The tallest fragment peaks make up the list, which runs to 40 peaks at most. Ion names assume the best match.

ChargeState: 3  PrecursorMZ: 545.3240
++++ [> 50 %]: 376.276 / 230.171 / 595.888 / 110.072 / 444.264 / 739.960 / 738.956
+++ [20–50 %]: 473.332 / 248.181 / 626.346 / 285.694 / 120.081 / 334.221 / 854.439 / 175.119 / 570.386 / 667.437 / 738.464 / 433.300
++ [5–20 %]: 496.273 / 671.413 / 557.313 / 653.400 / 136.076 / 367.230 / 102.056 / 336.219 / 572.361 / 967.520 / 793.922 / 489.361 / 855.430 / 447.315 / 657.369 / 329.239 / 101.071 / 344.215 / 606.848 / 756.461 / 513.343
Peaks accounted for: y1+ +K[TMT6plex] = 376.276 | y2+ +P = 473.332 | y3+ +P = 570.386 | y3++ = 285.694 | y4+ +P = 667.437 | y4++ = 334.221 | b1+ +[TMT6plex]-N = 344.215 | b4+ +PNA = 626.346 | b6+ +PM = 854.439 | b7+ +L = 967.520 | whole tag = 230.171
Plausible peptides:
  [TMT6plex]-NPNAPMLPPPK[TMT6plex], high
Modifications: a TMT 6/10/11-plex tag on the N-terminus and a TMT 6/10/11-plex tag on K11
Formula: C69[13C]8H126N16[15N]2O18S
Monoisotopic mass: 1632.9427 Da
Cleavages seen: 7 of 10
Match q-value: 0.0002
Observed mass: 1632.950 Da
Order not fixed by the main ion series: P2-A4, P5-M6

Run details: Sample species: Rattus norvegicus. Cleaved with trypsin. Acquisition: HCD on Q Exactive HF.